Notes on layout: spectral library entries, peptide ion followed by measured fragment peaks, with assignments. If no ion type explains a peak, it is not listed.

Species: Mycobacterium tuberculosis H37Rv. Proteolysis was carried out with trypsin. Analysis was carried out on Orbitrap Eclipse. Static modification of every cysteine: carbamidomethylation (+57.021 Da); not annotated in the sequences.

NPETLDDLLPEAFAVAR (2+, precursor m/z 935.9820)
(175.119,4) y1
(184.107,2) a2
(195.076,6) b2-NH3
(199.108,2) internal PE-CO
(212.103,10) b2
(227.102,4) internal PE
(246.156,3) y2
(310.141,5) internal PET-H2O
(323.136,5) b3-H2O
(324.120,9) b3-NH3
(328.151,5) internal PET
(341.146,10) b3
(344.146,2) internal LDD
(416.263,3) y4
(424.184,12) b4-H2O
(425.170,8) b4-NH3
(442.195,8) b4
(516.249,3) internal PEAFA
(537.270,5) b5-H2O
(538.255,4) b5-NH3
(555.275,3) b5
(556.261,7) internal PETLD
(563.333,3) y5
(634.369,8) y6
(653.281,3) b6-NH3
(670.309,4) b6
(767.326,3) b7-H2O
(768.313,2) b7-NH3
(785.336,8) b7
(860.464,100) y8
(880.400,3) b8-H2O
(881.393,4) b8-NH3
(898.424,5) b8
(926.985,2) precursor-H2O 2+
(973.548,34) y9
(1011.508,3) b9
(1086.630,19) y10
(1201.659,24) y11
(1316.687,37) y12
(1429.767,16) y13
(1530.819,11) y14
Estimated probability: 99%

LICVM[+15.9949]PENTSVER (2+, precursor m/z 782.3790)
(133.043,7) immonium C(cam)
(175.119,9) y1
(199.180,19) a2
(227.176,4) b2
(373.191,4) internal ICV
(387.207,20) b3
(407.143,17) internal CVM[+15.9949]
(486.274,5) b4
(539.751,5) y9 2+
(669.295,5) y11 2+
(750.383,9) precursor-CH4SO 2+
(750.880,9) precursor-CH4SO 2+ isotope
(931.449,100) y8
(1014.487,12) y9-CH4SO
(1078.484,32) y9
(1113.557,9) y10-CH4SO
(1177.555,15) y10
(1273.583,9) y11-CH4SO
(1337.587,12) y11
Estimated probability: 99%